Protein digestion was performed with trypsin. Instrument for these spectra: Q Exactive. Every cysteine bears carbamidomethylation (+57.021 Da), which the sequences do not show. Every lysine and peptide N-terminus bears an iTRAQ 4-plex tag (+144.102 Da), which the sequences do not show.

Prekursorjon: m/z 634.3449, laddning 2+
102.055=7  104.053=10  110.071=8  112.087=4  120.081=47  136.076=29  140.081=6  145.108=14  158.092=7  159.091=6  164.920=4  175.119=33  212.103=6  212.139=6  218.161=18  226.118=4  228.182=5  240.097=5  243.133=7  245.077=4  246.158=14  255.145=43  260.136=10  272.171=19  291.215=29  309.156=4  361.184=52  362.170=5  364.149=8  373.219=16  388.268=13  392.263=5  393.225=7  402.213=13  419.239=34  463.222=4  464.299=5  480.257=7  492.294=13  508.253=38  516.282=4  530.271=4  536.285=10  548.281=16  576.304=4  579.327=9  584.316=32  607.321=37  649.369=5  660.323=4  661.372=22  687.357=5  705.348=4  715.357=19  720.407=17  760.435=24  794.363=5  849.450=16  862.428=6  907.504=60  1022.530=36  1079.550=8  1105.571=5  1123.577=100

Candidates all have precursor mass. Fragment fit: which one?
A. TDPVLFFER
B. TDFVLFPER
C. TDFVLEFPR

It's C: TDFVLEFPR. Matching the b and y ions to the spectrum gives 5 for A, 11 for B and 14 for C.

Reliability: high
Ion assignments:
ion	m/z
y1	175.119
y2	272.171
y3	419.239
y4	548.281
y5	661.372
y6	760.435
y7	907.504
y8	1022.530
b1	246.158
b2	361.184
b3	508.253
b4	607.321
b5	720.407
b6	849.450
y1-NH3	158.092
y2-NH3	255.145
y3-NH3	402.213
y4-H2O	530.271
a1	218.161
a3	480.257
a4	579.327
internal LE	243.133
internal DFV	362.170
Imm-E	102.055
Imm-R-NH3	112.087
Imm-F	120.081
whole tag	145.108